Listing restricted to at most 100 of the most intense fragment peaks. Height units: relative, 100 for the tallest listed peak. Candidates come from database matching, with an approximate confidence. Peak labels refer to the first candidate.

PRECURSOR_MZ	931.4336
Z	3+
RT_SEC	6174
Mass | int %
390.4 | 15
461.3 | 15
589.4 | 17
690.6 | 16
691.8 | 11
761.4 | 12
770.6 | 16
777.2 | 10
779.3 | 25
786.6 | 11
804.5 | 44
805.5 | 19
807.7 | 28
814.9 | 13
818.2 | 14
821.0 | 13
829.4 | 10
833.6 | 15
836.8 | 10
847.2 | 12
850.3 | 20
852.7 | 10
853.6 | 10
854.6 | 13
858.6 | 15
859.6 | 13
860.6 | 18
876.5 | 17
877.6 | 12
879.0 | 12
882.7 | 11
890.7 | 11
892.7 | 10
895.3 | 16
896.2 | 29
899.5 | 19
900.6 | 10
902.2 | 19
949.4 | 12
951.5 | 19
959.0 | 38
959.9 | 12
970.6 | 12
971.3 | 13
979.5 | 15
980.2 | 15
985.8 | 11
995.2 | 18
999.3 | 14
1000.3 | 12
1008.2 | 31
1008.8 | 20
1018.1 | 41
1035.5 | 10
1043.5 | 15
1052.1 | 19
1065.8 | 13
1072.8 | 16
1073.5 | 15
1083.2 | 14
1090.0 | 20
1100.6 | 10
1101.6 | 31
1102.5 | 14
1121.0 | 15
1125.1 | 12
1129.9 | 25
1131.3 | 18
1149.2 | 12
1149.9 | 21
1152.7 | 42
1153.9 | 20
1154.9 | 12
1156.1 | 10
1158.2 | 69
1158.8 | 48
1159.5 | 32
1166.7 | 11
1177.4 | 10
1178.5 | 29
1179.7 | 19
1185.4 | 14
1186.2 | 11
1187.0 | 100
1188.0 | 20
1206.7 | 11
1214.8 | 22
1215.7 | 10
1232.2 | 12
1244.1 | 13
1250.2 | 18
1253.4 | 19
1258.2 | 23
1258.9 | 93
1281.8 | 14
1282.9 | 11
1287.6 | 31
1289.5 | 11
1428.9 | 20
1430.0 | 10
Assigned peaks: 390.4 y3 +TNR, 461.3 y4 +A, 589.4 y5 +Q, 690.6 y6 +T, 804.5 y7 +N, 951.5 y8 +F, 1065.8 y9 +N, 1152.7 y10 +S, 1281.8 y11 +E, 1428.9 y12 +F, 807.7 y13 2+ +K[+57.0215], 1008.2 y17 2+, 1158.2 y19 2+ +NW, 821.0 b14 2+, 995.2 b17 2+ +SNF, 1052.1 b18 2+ +N, 1166.7 b20 2+ +TQ, 761.4 b7-NH3, 860.6 b8-NH3, 805.5 y7 isotope, 1153.9 y10 isotope, 1282.9 y11 isotope, 1430.0 y12 isotope
Ranked matches:
1. GYSLGNWVC[+57.0215]AAK[+57.0215]FESNFNTQATNR [0.40]
2. [+57.0215]-GYSLGNWVC[+57.0215]AAKFESNFNTQATNR [0.15]
3. GYSLGNWVC[+57.0215]AAKFE[+57.0215]SNFNTQATNR [0.15]
Same sequence; the site is what is uncertain.
Neutral mass: 2791.279 Da

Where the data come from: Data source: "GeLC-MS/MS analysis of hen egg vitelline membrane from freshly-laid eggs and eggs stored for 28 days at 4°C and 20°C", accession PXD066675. Source organism: Gallus gallus. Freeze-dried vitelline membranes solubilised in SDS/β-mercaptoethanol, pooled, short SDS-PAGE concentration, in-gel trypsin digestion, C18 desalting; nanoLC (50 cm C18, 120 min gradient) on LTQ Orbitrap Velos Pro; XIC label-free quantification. Conditions of this sample: strain: Lohmann Tradition laying hens; material: egg vitelline membrane; time: 28 days storage; treatment: storage at 20 °C. Enzyme used for proteolysis: trypsin. The measurements were made on LTQ Orbitrap Velos. Low-resolution MS/MS; allow 0.5 m/z on fragment masses.